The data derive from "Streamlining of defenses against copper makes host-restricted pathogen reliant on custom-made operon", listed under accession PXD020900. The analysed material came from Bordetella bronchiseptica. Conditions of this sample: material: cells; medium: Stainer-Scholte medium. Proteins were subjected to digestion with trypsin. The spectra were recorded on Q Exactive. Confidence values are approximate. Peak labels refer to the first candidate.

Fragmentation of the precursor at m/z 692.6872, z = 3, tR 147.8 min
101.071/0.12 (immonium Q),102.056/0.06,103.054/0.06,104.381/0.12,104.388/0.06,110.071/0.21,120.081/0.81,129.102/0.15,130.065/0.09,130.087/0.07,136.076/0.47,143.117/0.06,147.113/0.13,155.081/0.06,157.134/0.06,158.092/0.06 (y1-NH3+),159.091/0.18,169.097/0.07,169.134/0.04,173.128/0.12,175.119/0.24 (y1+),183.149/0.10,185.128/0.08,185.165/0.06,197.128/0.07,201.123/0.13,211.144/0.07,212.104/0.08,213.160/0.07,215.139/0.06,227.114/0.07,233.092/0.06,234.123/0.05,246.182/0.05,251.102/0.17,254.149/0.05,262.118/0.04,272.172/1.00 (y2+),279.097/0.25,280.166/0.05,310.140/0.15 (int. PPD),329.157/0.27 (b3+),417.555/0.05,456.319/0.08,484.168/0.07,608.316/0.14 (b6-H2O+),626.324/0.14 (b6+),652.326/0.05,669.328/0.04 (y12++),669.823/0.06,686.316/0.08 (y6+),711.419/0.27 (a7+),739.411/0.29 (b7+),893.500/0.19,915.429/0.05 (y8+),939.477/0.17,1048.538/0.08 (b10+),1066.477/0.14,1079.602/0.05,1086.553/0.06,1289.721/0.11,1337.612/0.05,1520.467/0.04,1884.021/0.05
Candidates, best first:
  RGDPLSIPPDLTQANNDPR, probability 90%
Chemical formula: C87H142N28O31 | Calculated monoisotopic mass: 2075.0396 Da | Precursor mass error: +0.1 ppm | Bonds covered: 8 of 18 | Protein match: NlpB/DapX lipoprotein domain protein (L490_1485, A0ABR4RCK1) | Protein's organism: Bordetella bronchiseptica | Neutral mass: 2075.040 Da